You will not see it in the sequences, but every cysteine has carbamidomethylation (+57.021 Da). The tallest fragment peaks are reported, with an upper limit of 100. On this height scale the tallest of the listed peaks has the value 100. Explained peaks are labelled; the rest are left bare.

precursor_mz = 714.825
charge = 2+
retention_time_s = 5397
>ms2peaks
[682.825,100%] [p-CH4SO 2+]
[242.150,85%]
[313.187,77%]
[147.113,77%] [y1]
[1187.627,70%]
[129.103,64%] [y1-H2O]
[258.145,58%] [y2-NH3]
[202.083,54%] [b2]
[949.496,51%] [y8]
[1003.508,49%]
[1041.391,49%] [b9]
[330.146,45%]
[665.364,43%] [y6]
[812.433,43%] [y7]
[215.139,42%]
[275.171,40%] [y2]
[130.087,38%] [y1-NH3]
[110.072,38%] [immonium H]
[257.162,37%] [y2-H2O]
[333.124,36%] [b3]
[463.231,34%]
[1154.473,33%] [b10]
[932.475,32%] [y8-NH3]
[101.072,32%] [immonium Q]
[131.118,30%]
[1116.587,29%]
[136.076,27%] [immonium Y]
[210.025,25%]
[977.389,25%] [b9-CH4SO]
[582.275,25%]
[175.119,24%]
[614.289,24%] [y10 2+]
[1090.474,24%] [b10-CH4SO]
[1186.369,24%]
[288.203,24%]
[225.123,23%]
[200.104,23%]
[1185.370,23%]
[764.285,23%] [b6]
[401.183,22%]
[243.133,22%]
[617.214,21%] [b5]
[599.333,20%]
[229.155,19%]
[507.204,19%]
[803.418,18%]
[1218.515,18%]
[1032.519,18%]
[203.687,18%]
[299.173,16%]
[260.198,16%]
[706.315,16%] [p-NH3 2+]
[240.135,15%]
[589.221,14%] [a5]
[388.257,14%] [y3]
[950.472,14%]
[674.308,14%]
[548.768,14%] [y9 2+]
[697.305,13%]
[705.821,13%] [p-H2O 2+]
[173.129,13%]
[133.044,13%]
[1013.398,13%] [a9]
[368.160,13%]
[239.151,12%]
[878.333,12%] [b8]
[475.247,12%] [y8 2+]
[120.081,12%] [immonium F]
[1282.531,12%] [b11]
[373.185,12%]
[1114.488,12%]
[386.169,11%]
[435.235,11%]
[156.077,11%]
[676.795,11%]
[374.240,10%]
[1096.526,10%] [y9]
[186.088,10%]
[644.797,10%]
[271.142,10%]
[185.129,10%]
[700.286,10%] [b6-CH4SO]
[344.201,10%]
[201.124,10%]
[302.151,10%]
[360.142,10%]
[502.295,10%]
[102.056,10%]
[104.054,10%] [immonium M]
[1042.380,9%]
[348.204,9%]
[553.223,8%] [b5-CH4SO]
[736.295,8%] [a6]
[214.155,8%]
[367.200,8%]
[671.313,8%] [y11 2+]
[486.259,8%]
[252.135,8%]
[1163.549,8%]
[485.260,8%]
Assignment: SNMM[Oxidation]HFGGYIQK, 99%
Modifications: oxidation on M4
Calculated monoisotopic mass: 1427.6326 Da
Intensity explained: 49%
Bonds covered: 10 of 11
From protein: Troponin T, cardiac muscle (TNNT2, P45379)
Position in protein: 189-200
Measured neutral mass: 1427.635 Da
Peptide ends: one end was not made by the enzyme
Residues whose order the peaks leave open: none

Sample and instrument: Sample: Homo sapiens. Sample details: run type: pooled QC; method: Q Exactive HF-X, label-free data-dependent acquisition, unfractionated. Proteins were digested with trypsin. Peptides were fragmented with HCD.